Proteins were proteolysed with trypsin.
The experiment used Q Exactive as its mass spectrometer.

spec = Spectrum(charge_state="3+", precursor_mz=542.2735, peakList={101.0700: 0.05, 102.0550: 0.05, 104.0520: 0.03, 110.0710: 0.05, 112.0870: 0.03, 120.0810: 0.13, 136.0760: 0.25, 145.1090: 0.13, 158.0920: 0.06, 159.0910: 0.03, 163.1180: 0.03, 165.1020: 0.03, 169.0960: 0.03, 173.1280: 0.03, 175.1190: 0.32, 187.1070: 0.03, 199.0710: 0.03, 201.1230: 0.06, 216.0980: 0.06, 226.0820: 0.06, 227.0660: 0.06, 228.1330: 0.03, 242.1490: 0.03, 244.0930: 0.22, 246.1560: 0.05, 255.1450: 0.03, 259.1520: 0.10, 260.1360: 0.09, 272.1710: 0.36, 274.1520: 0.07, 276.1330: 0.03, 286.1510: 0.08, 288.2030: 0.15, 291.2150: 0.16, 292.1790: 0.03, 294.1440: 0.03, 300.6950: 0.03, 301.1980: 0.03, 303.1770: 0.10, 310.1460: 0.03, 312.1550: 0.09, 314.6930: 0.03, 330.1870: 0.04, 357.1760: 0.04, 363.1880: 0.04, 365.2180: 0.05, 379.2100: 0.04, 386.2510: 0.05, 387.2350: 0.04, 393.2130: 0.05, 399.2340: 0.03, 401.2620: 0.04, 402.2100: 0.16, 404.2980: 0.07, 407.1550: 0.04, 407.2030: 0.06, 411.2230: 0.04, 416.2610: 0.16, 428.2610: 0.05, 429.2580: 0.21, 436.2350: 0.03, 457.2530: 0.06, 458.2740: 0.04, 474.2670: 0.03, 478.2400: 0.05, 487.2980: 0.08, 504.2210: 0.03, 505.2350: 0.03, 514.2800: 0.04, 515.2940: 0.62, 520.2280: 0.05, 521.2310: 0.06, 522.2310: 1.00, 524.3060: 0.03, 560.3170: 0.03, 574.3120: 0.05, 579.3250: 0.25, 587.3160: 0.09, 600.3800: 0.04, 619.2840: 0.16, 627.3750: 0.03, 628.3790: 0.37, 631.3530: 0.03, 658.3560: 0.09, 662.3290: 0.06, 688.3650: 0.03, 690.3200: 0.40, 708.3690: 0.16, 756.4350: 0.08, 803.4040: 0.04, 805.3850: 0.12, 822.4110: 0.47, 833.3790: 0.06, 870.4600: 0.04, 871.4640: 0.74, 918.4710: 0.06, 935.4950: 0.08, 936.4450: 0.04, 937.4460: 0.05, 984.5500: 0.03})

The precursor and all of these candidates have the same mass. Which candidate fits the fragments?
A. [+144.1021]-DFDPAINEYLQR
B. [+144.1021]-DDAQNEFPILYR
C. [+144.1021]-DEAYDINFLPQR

Answer: A

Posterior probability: 99%
Fragment annotation:
175.1190,y1
303.1770,y2
416.2610,y3
579.3250,y4
708.3690,y5
822.4110,y6
935.4950,y7
260.1360,b1
407.2030,b2
522.2310,b3
619.2840,b4
690.3200,b5
803.4040,b6
158.0920,y1-NH3
286.1510,y2-NH3
399.2340,y3-NH3
805.3850,y6-NH3
918.4710,y7-NH3
504.2210,b3-H2O
379.2100,a2
662.3290,a5
357.1760,int. INE
407.1550,int. NEY
101.0700,imm(Q)
102.0550,imm(E)
112.0870,imm(R-NH3)
120.0810,imm(F)
136.0760,imm(Y)
145.1090,intact tag